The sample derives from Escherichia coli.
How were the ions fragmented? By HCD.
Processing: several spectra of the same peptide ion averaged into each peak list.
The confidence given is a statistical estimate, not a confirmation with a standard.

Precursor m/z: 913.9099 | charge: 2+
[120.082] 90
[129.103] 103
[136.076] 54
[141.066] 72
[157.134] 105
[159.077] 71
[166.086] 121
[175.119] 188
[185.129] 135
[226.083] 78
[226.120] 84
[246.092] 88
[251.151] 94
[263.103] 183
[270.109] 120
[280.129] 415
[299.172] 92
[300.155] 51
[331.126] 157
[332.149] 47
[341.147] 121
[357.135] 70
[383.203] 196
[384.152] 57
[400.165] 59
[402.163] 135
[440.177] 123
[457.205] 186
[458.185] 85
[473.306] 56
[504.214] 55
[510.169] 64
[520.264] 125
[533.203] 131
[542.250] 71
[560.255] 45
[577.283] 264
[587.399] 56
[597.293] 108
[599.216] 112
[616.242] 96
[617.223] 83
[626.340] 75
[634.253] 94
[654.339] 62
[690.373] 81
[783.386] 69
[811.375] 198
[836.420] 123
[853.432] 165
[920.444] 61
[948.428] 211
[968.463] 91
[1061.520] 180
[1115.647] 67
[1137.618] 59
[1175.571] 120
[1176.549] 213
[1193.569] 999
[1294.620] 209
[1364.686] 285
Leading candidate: ASENMTPQDYIGHHLN (confidence 99%)
Chemical formula: C77H115N23O27S; Calculated mass: 1825.8053 Da; Order taken from the database: A1-S2, E3-N4, P7-Q8, H14-N16
Fragment annotation: y10 = 1193.569 | y5 = 577.283 | y10-NH3 = 1176.549 | y11 = 1294.620 | y3 = 383.203 | y7 = 853.432 | internal SEN = 331.126 | b4 = 402.163 | b5 = 533.203 | y4 = 520.264 | internal PQD = 341.147 | y10-H2O = 1175.571 | b3-H2O = 270.109 | y10(2+) = 597.293 | b6-H2O = 616.242 | internal HL = 251.151 | b6 = 634.253 | y8 = 968.463 | internal NM = 246.092 | internal PQ = 226.120 | b6-NH3 = 617.223 | y6 = 690.373 | b2-H2O = 141.066 | b2 = 159.077 | b4-H2O = 384.152 | internal PQDY = 504.214 | immonium Y = 136.076 | internal GHH = 332.149 | y5-NH3 = 560.255